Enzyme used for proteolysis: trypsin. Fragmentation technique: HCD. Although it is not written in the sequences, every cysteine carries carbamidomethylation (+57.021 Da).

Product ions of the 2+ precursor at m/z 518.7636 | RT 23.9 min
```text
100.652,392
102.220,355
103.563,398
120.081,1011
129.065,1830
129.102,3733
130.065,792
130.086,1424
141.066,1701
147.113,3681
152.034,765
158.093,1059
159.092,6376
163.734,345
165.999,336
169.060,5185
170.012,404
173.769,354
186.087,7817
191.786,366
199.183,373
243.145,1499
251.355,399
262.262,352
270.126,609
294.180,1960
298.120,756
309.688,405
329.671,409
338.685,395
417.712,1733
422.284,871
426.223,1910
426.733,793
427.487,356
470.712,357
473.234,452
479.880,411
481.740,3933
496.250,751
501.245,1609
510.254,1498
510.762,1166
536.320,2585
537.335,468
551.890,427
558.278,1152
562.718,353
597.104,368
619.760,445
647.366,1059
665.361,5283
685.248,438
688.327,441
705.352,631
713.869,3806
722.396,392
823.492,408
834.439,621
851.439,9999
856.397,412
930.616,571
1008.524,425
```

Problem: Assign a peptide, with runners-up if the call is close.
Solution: GQWENKFK
ID confidence: near certain

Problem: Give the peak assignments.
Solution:
120.081,immonium F
129.102,y1-H2O
130.086,y1-NH3
147.113,y1
158.093,a2
159.092,immonium W
169.060,b2-NH3
186.087,b2
243.145,internal NK
294.180,y2
417.712,y6-NH3^2
426.223,y6^2
481.740,y7-NH3^2
510.254,precursor-NH3^2
536.320,y4
665.361,y5
851.439,y6